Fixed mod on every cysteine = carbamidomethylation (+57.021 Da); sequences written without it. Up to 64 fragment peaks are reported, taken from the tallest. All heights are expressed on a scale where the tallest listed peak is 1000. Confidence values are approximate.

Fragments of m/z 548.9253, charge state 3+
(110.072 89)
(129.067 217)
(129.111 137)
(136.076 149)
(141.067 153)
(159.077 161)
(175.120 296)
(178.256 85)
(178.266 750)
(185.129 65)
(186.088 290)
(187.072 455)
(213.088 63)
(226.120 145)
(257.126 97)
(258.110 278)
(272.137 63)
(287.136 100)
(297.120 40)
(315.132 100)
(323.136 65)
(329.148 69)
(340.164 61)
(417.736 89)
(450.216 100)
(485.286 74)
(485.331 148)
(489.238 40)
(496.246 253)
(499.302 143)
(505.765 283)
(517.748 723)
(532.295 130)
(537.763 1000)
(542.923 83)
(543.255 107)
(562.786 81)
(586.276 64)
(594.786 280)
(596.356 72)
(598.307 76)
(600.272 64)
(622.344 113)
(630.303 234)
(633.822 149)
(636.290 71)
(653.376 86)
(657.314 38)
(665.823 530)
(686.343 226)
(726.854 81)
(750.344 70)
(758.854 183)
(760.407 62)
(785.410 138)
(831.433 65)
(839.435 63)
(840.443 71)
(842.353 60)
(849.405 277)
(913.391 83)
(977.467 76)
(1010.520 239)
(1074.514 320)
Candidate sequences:
#1 GAGEAANPQYHVQM(ox)R - confident, 99%
Modified residues: oxidation on M14; Formula: C68H105N23O23S; Monoisotopic mass: 1643.7474 Da; Error: +4.0 ppm; Protein match: Hypothetical conserved protein (RHE_CH04117, Q2K2S6); Residues: 55-69; Protein's organism: Rhizobium etli; Precursor neutral mass: 1643.754 Da; Order taken from the database: G1-A2, H11-V12, Q13-M14
Peak annotations: 175.12 -> y1 +R, 450.22 -> y3 +QM(ox), 686.34 -> y5 +HV, 849.41 -> y6 +Y, 977.47 -> y7 +Q, 489.24 -> y7++, 1074.51 -> y8 +P, 537.76 -> y8++, 594.79 -> y9++ +N, 630.30 -> y10++ +A, 665.82 -> y11++ +A, 758.85 -> y13++ +GE, 129.07 -> b2 +GA, 186.09 -> b3 +G, 315.13 -> b4 +E, 485.29 -> y4-CH4SO, 622.34 -> y5-CH4SO, 785.41 -> y6-CH4SO, 1010.52 -> y8-CH4SO, 505.77 -> y8-CH4SO++, 562.79 -> y9-CH4SO++, 586.28 -> y9-NH3++, 598.31 -> y10-CH4SO++, 633.82 -> y11-CH4SO++, 657.31 -> y11-NH3++, 726.85 -> y13-CH4SO++, 750.34 -> y13-NH3++, 297.12 -> b4-H2O, 287.14 -> a4, 542.92 -> p-H2O+++, 543.26 -> p-NH3+++, 159.08 -> internal GE-CO, 187.07 -> internal GE, 226.12 -> internal PQ, 257.13 -> internal AAN, 258.11 -> internal AGE, 329.15 -> internal AGEA, 340.16 -> internal NPQ, 110.07 -> imm(H), 136.08 -> imm(Y)

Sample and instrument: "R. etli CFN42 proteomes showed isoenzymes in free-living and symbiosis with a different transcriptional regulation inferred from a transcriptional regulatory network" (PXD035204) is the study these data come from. The sample is from Rhizobium etli CFN 42. Sample conditions: strain: CFN42; material: bacteroids from root nodules; setting: symbiosis with Phaseolus vulgaris; time: 18 days post-inoculation. Cleavage enzyme: trypsin. Acquisition: HCD on LTQ.